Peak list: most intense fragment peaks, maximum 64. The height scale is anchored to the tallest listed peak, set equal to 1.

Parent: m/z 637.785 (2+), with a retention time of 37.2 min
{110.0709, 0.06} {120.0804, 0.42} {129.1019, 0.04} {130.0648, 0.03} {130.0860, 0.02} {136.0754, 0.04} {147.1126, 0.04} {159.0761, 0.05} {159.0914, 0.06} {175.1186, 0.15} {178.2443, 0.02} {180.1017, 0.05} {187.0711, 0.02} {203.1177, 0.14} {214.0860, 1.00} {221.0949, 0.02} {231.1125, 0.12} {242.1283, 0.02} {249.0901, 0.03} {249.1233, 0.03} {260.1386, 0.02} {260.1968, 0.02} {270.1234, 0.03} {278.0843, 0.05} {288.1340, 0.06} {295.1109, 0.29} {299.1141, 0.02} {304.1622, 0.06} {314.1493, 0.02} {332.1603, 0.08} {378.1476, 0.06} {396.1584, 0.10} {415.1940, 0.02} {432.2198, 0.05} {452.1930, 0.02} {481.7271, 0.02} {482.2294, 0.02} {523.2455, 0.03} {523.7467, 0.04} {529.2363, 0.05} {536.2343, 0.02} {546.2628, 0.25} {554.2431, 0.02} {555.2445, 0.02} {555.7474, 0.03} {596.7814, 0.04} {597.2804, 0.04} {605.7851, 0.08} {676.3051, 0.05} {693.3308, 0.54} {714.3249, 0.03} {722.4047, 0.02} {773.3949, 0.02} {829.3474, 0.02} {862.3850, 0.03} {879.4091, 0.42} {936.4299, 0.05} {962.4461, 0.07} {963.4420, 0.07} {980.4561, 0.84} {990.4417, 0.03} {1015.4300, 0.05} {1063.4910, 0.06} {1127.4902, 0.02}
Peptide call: FM[Oxidation]TWFNQER
Est. probability: 99%
Modifications: oxidation on M2 | Formula: C58H79N15O16S | Calculated monoisotopic mass: 1273.5550 Da | Bonds covered: 8 of 8 | Order taken from the database: none
Peaks accounted for:
{110.0709, 0.06}(?) {120.0804, 0.42}(imm. F) {129.1019, 0.04}(?) {130.0648, 0.03}(?) {130.0860, 0.02}(?) {136.0754, 0.04}(?) {147.1126, 0.04}(?) {159.0761, 0.05}(?) {159.0914, 0.06}(imm. W) {175.1186, 0.15}(y(1)) {178.2443, 0.02}(?) {180.1017, 0.05}(?) {187.0711, 0.02}(?) {203.1177, 0.14}(?) {214.0860, 1.00}(?) {221.0949, 0.02}(internal M[Oxidation]T-28) {231.1125, 0.12}(b(2)-64) {242.1283, 0.02}(?) {249.0901, 0.03}(internal M[Oxidation]T) {249.1233, 0.03}(?) {260.1386, 0.02}(internal TW-28) {260.1968, 0.02}(?) {270.1234, 0.03}(internal TW-18) {278.0843, 0.05}(?) {288.1340, 0.06}(internal TW) {295.1109, 0.29}(b(2)) {299.1141, 0.02}(?) {304.1622, 0.06}(y(2)) {314.1493, 0.02}(?) {332.1603, 0.08}(b(3)-64) {378.1476, 0.06}(b(3)-18) {396.1584, 0.10}(b(3)) {415.1940, 0.02}(y(3)-17) {432.2198, 0.05}(y(3)) {452.1930, 0.02}(?) {481.7271, 0.02}(y(7)-18(2+)) {482.2294, 0.02}(y(7)-18(2+)+i) {523.2455, 0.03}(?) {523.7467, 0.04}(?) {529.2363, 0.05}(y(4)-17) {536.2343, 0.02}(?) {546.2628, 0.25}(y(4)) {554.2431, 0.02}(?) {555.2445, 0.02}(y(8)-18(2+)) {555.7474, 0.03}(y(8)-18(2+)+i) {596.7814, 0.04}(?) {597.2804, 0.04}(?) {605.7851, 0.08}(precursor-64(2+)) {676.3051, 0.05}(y(5)-17) {693.3308, 0.54}(y(5)) {714.3249, 0.03}(?) {722.4047, 0.02}(?) {773.3949, 0.02}(?) {829.3474, 0.02}(?) {862.3850, 0.03}(y(6)-17) {879.4091, 0.42}(y(6)) {936.4299, 0.05}(?) {962.4461, 0.07}(y(7)-18) {963.4420, 0.07}(y(7)-18+i) {980.4561, 0.84}(y(7)) {990.4417, 0.03}(?) {1015.4300, 0.05}(?) {1063.4910, 0.06}(y(8)-64) {1127.4902, 0.02}(y(8))

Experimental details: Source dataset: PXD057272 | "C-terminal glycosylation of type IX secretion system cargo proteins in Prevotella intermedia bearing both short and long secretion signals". Sample from Prevotella intermedia ATCC 25611 = DSM 20706. The sample: strain: ATCC 25611; medium: brain-heart infusion and tryptic soy broth with hemin, vitamin K and cysteine; time: 24 h growth. Enzyme used for proteolysis: trypsin. Instrument: Orbitrap Fusion Lumos.